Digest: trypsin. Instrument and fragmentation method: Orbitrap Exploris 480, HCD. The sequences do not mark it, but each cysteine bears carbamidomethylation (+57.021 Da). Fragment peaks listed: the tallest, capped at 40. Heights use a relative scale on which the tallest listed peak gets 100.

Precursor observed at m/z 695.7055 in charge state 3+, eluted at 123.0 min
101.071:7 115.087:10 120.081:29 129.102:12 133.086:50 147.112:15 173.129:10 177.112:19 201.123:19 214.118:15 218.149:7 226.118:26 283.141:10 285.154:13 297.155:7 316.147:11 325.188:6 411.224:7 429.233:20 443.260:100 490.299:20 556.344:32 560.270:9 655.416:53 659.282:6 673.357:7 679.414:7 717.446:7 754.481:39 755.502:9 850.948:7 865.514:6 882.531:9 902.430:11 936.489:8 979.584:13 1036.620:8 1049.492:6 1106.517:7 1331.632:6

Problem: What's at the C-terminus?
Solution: Lysine (K)

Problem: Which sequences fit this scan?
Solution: ISLDLMGGDFGPQVVIPGAAK
Probability: 0.99

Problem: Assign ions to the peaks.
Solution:
ion	m/z
y(1)	147.112
y(2)	218.149
y(5)	443.260
y(6)	556.344
y(7)	655.416
y(8)	754.481
y(9)	882.531
y(10)	979.584
y(10)++	490.299
y(11)	1036.620
b(2)	201.123
b(4)	429.233
b(6)	673.357
b(9)	902.430
b(10)	1049.492
b(11)	1106.517
b(13)	1331.632
y(1)-H2O	129.102
y(9)-NH3	865.514
b(4)-H2O	411.224
a(2)	173.129
int PQ	226.118
int GPQ	283.141
int PGAA	297.155
int SLD	316.147
int PQV	325.188
imm Q	101.071
imm F	120.081

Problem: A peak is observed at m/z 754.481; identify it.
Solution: The peak at m/z 754.481 belongs to y(8), i.e. the last 8 residues (VVIPGAAK), charge 1+.

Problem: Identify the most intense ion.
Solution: The peak at m/z 443.260 is y(5): the last 5 residues (PGAAK), charge 1+.

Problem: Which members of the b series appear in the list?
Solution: b2, b4, b6, b9, b10, b11 and b13.